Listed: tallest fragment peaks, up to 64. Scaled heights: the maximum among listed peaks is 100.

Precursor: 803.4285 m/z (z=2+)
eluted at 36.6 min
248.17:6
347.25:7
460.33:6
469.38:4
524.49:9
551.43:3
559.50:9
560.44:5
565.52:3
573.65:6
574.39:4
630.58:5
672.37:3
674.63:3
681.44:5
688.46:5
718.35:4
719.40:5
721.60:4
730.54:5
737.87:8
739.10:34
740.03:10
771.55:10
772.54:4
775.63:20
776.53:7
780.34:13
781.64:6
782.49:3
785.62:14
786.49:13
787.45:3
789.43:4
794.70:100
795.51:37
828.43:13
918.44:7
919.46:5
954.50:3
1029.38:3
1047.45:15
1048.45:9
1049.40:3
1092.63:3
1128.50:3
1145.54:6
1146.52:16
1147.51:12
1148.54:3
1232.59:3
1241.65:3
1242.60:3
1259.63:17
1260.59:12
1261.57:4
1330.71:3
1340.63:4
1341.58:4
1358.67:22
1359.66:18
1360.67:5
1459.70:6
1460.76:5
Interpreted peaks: y2+ = 248.17, y3+ = 347.25, y4+ = 460.33, y5+ = 559.50, y6+ = 688.46, y10+ = 1092.63, y13++ = 739.10, b6+ = 718.35, b7+ = 789.43, b8+ = 918.44, b9+ = 1047.45, b9++ = 524.49, b10+ = 1146.52, b11+ = 1259.63, b12+ = 1358.67, b13+ = 1459.70, b9-H2O+ = 1029.38, b10-H2O+ = 1128.50, b11-H2O+ = 1241.65, b11-NH3+ = 1242.60, b12-H2O+ = 1340.63, b12-NH3+ = 1341.58, a12+ = 1330.71, parent-H2O++ = 794.70, b8+ 13C = 919.46, b9+ 13C = 1048.45, b10+ 13C = 1147.51, b11+ 13C = 1260.59, b12+ 13C = 1359.66, b13+ 13C = 1460.76
Leading candidate: EREVGFAEEVLVTK
Confidence in the match: very strong
Elemental formula: C71H116N18O24; Intensity explained: 59%; Precursor neutral mass: 1604.842 Da; Stretches of unproven order: R2-V4, G5-F6

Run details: Experimental condition: run type: standard; material: synthetic tryptic peptide pool. Run on Orbitrap Fusion ETD, fragmented with CID. MS2 resolution: low (0.5 m/z tolerance). The peptides are synthetic standards.